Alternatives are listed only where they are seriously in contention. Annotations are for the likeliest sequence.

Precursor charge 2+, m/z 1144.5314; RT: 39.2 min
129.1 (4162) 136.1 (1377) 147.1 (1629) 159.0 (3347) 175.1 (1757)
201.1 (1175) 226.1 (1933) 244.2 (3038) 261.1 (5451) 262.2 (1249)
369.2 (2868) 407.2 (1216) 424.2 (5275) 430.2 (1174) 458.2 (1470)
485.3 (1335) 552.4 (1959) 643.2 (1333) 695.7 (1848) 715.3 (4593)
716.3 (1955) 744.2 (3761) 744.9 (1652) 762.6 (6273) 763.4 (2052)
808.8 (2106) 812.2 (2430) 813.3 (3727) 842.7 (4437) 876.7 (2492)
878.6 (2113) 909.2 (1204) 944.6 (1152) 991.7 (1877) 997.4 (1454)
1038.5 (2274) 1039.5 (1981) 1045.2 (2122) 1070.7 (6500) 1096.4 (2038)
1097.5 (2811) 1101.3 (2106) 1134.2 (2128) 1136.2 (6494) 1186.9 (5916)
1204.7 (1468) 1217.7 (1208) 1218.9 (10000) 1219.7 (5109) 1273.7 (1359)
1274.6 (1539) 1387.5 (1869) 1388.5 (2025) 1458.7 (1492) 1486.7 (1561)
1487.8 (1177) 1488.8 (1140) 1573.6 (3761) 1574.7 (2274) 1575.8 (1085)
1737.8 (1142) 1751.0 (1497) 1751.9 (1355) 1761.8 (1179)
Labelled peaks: {"y1 +K": 147.1, "y2 +N": 261.1, "y3 +Y": 424.2, "y4 +Q": 552.4, "y5 +Y": 715.3, "b2 +VT": 201.1, "b4 +WA": 458.2, "b12": 1273.7, "b14 +NA": 1458.7, "b15 +D": 1573.6, "y1-18": 129.1, "y3-17": 407.2, "y6-18": 812.2, "y8-18": 997.4, "b3-18": 369.2, "a4": 430.2, "y11 or b13": 1387.5, "imm(Y)": 136.1, "imm(W)": 159.0, "y5 isotope": 716.3, "b15 isotope": 1574.7}
Best hit: VTWAASLGDRSENADYQYNK (99%)
Modified residues: none | Elemental formula: C99H146N28O35 | Mass error: -1.0 ppm | Share of listed intensity explained: 32% | Backbone bonds with an ion: 9 of 19 | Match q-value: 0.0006 | Precursor neutral mass: 2287.048 Da

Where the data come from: Cleaved with trypsin. The instrument was Orbitrap Fusion, and the fragmentation method was HCD. Low-resolution MS/MS; allow 0.5 m/z on fragment masses.